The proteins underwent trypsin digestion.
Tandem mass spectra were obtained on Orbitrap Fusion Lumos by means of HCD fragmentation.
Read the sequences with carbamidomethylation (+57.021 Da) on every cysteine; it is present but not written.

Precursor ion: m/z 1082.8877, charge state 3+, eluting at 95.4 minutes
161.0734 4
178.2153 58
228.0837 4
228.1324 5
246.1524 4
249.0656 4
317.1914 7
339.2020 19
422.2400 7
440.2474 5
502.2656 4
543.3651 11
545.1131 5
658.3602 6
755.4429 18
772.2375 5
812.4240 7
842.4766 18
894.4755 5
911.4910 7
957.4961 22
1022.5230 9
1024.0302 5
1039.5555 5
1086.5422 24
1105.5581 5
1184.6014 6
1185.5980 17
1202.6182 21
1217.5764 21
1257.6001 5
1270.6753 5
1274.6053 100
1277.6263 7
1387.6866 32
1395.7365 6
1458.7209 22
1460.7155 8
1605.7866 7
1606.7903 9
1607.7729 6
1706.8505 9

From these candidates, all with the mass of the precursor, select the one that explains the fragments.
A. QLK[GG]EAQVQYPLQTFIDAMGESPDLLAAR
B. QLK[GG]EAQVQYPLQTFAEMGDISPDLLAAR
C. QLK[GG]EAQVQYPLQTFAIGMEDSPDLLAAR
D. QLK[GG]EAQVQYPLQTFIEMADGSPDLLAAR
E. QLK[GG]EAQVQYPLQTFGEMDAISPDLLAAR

C fits best. In terms of matched b and y ions, the counts are 12 for A, 13 for B, 17 for C, 12 for D and 12 for E.

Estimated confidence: almost certain
Peak labels: int. QV = 228.1324 | y2 = 246.1524 | y3 = 317.1914 | int. PLQ = 339.2020 | int. PLQT = 440.2474 | int. QYPL = 502.2656 | y5 = 543.3651 | y7 = 755.4429 | b6 = 812.4240 | y8 = 842.4766 | b7-NH3 = 894.4755 | b7 = 911.4910 | y9 = 957.4961 | b8-NH3 = 1022.5230 | b8 = 1039.5555 | y10 = 1086.5422 | b9-H2O = 1184.6014 | b9-NH3 = 1185.5980 | b9 = 1202.6182 | y11 = 1217.5764 | y12-NH3 = 1257.6001 | y12 = 1274.6053 | y13 = 1387.6866 | b11-NH3 = 1395.7365 | y14 = 1458.7209 | y15 = 1605.7866 | y15 M+1 = 1606.7903 | y16 = 1706.8505